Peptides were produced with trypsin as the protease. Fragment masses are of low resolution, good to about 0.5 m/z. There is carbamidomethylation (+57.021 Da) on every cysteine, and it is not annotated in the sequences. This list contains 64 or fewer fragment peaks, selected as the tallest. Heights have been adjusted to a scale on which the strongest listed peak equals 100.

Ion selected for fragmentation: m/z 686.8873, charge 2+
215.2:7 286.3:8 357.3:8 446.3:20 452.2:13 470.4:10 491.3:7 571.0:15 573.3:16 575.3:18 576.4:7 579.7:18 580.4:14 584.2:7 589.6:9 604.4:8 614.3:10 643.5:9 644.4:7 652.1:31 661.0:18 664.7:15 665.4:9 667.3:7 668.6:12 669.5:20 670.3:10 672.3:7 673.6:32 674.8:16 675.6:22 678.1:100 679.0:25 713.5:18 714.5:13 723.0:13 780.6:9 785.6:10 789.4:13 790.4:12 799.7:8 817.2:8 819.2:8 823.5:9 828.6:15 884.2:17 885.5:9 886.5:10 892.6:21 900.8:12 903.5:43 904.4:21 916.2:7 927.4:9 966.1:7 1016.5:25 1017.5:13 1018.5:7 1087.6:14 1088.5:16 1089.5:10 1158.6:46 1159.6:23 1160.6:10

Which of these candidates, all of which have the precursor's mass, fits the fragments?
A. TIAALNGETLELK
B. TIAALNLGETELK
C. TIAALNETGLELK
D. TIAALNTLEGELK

D

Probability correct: 99%
Peaks accounted for:
* 215.2 = b2
* 286.3 = b3
* 357.3 = b4
* 446.3 = y4
* 452.2 = b5-H2O or y8²⁺
* 470.4 = b5
* 575.3 = y5
* 576.4 = y5+i
* 579.7 = y11²⁺
* 584.2 = b6
* 667.3 = b7-H2O
* 678.1 = prec-H2O²⁺
* 789.4 = y7
* 903.5 = y8
* 904.4 = y8+i
* 927.4 = b9
* 1016.5 = y9
* 1017.5 = y9+i
* 1087.6 = y10
* 1158.6 = y11
* 1159.6 = y11+i